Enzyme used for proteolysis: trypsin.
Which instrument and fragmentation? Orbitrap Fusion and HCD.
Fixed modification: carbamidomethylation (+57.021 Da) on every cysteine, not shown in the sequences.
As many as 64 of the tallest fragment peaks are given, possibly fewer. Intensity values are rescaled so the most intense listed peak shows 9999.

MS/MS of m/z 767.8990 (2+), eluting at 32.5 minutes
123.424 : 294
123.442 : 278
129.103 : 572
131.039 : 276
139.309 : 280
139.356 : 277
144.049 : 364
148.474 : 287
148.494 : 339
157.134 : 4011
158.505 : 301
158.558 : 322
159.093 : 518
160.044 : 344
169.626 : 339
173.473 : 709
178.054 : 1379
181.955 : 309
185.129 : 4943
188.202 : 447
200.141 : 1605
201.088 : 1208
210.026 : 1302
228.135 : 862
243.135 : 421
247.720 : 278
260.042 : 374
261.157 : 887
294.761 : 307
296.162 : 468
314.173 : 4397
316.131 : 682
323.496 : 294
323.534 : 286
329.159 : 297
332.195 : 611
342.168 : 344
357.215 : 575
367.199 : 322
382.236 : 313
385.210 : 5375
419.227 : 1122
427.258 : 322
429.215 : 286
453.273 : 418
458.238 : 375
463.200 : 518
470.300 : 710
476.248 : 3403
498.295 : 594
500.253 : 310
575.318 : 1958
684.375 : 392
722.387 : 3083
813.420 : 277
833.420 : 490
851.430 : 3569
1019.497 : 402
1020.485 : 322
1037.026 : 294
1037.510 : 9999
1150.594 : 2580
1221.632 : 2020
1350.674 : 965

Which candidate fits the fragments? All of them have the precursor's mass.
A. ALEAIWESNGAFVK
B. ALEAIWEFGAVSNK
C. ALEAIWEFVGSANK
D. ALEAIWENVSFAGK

C - ALEAIWEFVGSANK. The counts of b and y ions that match are 12 for A, 14 for B, 17 for C and 12 for D.

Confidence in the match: 0.99
Ion assignments: 261.157 is y2 +NK, 332.195 is y3 +A, 419.227 is y4 +S, 476.248 is y5 +G, 575.318 is y6 +V, 722.387 is y7 +F, 851.430 is y8 +E, 1037.510 is y9 +W, 1150.594 is y10 +I, 1221.632 is y11 +A, 1350.674 is y12 +E, 185.129 is b2 +AL, 314.173 is b3 +E, 385.210 is b4 +A, 498.295 is b5 +I, 684.375 is b6 +W, 813.420 is b7 +E, 129.103 is y1-H2O, 458.238 is y5-H2O, 833.420 is y8-H2O, 1019.497 is y9-H2O, 1020.485 is y9-NH3, 296.162 is b3-H2O, 367.199 is b4-H2O, 157.134 is a2, 357.215 is a4, 470.300 is a5, 201.088 is internal-EA, 243.135 is internal-LE, 316.131 is internal-WE, 427.258 is internal-LEAI, 429.215 is internal-IWE, 463.200 is internal-WEF, 500.253 is internal-EAIW, 159.093 is immonium W